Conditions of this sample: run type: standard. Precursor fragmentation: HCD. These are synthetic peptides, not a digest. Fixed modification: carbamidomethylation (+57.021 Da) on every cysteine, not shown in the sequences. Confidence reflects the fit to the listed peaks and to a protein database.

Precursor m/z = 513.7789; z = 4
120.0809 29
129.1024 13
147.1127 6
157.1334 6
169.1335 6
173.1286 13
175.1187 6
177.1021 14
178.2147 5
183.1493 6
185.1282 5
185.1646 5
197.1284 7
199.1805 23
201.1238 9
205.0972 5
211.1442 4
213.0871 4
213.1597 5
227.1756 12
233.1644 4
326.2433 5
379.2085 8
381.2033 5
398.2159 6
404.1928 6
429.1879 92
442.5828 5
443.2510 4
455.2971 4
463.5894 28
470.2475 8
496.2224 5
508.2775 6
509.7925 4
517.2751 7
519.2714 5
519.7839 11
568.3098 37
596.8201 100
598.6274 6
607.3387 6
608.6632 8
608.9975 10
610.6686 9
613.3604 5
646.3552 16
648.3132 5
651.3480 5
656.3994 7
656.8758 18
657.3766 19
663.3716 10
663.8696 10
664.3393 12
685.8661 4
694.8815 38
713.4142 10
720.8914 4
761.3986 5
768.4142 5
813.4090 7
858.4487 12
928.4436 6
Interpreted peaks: immonium F 120.0809; internal AL-CO 157.1334; internal PV-CO 169.1335; internal VT-CO 173.1286; y1 175.1187; a2 177.1021; internal AL 185.1282; internal PV 197.1284; internal VT 201.1238; b2 205.0972; y9+++ 379.2085; y10+++ 398.2159; b4 404.1928; y12+++ 463.5894; y7++ 470.2475; b5 517.2751; y8++ 519.7839; y9++ 568.3098; y10++ 596.8201; y11++ 646.3552; b6 664.3393; y12++ 694.8815; b7 761.3986
Proposed sequence: GFQALFPVGPVTPSHRWR (99%)
Mods: none
Chemical formula: C97H142N28O22
Explained intensity: 49%